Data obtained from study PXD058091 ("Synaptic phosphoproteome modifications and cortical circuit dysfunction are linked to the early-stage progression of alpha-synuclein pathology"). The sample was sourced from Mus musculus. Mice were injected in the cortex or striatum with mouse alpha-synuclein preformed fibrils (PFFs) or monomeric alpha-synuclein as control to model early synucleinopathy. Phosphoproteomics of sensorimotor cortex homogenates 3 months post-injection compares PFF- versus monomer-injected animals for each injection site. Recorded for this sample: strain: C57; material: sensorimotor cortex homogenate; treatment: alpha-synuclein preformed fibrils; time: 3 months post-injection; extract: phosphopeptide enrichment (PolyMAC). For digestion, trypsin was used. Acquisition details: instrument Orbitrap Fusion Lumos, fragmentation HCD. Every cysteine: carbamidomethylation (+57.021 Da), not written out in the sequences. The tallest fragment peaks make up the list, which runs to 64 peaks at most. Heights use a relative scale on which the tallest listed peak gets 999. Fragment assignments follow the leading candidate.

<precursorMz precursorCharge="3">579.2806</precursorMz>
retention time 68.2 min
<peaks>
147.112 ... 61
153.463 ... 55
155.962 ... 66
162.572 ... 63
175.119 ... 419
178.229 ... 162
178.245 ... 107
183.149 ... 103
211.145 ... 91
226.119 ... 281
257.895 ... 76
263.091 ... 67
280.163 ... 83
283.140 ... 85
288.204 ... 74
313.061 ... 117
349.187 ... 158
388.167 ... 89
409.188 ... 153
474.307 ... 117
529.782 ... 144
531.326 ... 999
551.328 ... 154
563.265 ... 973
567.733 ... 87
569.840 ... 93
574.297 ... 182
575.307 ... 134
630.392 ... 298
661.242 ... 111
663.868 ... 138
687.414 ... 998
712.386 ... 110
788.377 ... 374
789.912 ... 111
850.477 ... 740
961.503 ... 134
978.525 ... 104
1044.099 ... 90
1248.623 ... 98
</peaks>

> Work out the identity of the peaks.
- 175.12: y1
- 226.12: internal PQ
- 283.14: internal GPQ
- 288.20: y2
- 313.06: b2
- 349.19: internal PPPG
- 409.19: b4-98
- 474.31: y4
- 529.78: y10-17^2
- 531.33: y5
- 563.27: b6-98
- 574.30: internal PPPGPQ
- 630.39: y6
- 661.24: b6
- 663.87: y13^2
- 687.41: y7
- 712.39: y14^2
- 788.38: b8-98
- 850.48: y8
- 961.50: y9-17
- 978.53: y9

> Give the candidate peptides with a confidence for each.
MT(+79.97)PPPGPQYGVGSVLR 99%

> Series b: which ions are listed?
b2 and b6.

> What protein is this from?
Protein piccolo (Pclo, Q9QYX7), residues 2997 to 3012.